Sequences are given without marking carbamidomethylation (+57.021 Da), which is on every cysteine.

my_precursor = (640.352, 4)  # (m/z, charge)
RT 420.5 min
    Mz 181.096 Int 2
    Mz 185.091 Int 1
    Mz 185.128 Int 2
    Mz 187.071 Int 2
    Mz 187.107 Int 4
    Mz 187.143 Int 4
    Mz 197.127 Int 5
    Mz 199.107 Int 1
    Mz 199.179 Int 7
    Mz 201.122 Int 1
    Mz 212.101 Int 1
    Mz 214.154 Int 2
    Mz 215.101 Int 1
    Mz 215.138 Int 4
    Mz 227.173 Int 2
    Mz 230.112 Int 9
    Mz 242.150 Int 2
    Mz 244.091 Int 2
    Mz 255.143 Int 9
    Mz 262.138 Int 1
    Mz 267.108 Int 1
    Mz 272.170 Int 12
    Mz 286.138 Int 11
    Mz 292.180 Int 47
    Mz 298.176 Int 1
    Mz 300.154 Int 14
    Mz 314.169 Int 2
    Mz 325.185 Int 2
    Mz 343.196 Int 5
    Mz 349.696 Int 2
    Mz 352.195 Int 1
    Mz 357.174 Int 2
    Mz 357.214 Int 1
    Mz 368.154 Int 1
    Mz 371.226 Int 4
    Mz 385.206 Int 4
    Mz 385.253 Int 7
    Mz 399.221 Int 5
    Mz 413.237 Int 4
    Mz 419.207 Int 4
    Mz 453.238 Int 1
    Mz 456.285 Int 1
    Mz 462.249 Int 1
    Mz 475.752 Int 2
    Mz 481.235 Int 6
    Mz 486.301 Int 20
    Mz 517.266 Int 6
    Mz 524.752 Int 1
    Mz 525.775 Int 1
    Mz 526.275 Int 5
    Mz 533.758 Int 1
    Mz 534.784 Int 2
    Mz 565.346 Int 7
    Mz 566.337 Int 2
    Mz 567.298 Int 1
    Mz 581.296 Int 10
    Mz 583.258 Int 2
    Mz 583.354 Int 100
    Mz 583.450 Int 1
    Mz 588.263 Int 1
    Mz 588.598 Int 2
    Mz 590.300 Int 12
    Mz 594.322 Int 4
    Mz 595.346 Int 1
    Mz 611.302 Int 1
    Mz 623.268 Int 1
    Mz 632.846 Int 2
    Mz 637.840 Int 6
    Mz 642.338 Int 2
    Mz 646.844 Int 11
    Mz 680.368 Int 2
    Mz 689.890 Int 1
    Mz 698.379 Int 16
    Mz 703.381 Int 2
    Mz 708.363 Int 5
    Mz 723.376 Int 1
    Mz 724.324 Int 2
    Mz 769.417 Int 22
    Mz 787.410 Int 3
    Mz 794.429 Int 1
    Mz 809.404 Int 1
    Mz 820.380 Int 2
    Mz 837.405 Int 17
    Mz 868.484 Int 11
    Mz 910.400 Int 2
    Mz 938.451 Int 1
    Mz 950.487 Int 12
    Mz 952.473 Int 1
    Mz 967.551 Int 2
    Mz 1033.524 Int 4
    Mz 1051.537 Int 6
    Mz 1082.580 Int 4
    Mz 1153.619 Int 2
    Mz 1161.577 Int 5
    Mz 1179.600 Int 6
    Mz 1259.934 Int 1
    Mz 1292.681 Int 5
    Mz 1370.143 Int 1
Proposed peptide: ITHEINELTQIIADVVADPTLPR (confidence 99%)
Molecular formula: C113H188N30O37; Calculated mass: 2557.3752 Da; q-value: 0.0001; Protein: DNA-directed RNA polymerase subunit (TRIADDRAFT_19600, B3RJJ7); Position in protein: 62-84; Precursor neutral mass: 2557.379 Da; Residues whose order the peaks leave open: I1-T2, P22-R23
Fragment matches: 181.10 = internal PT-H2O; 185.13 = internal IA; 187.07 = internal AD; 187.11 = internal DV-CO; 187.14 = a2; 197.13 = b2-H2O; 199.11 = internal PT; 199.18 = internal II-CO; 212.10 = internal TQ-H2O; 214.15 = internal QI-CO; 215.10 = internal DV; 215.14 = b2; 227.17 = internal II; 230.11 = internal TQ; 242.15 = internal QI; 244.09 = internal NE; 255.14 = y2-NH3; 267.11 = internal HE; 272.17 = y2; 286.14 = internal ADV; 292.18 = y5++; 300.15 = internal IAD; 314.17 = internal DVV; 325.19 = internal LTQ-H2O; 343.20 = internal LTQ; 349.70 = y6++; 352.20 = b3; 357.17 = internal EIN; 368.15 = internal THE; 385.21 = internal ADVV; 385.25 = y3; 399.22 = internal IADV; 413.24 = internal IIAD; 419.21 = b7++; 475.75 = b8++; 481.24 = b4; 486.30 = y4; 517.27 = b9-H2O++; 526.28 = b9++; 565.35 = y5-H2O; 581.30 = b10-H2O++; 583.35 = y5; 590.30 = b10++; 594.32 = b5; 637.84 = b11-H2O++; 646.84 = b11++; 680.37 = y6-H2O; 698.38 = y6; 703.38 = b12++; 708.36 = b6; 769.42 = y7; 787.41 = b14-H2O++; 820.38 = b7-NH3; 837.41 = b7; 868.48 = y8; 950.49 = b8; 967.55 = y9; 1033.52 = b9-H2O; 1051.54 = b9; 1082.58 = y10; 1153.62 = y11; 1161.58 = b10-H2O; 1179.60 = b10; 1292.68 = b11

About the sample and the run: The sample comes from Trichoplax sp. H2. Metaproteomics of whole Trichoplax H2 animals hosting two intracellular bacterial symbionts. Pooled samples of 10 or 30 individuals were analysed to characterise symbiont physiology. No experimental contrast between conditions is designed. Conditions of this sample: material: whole animals. Proteins were digested with trypsin. Instrument = Q Exactive; fragmentation = HCD.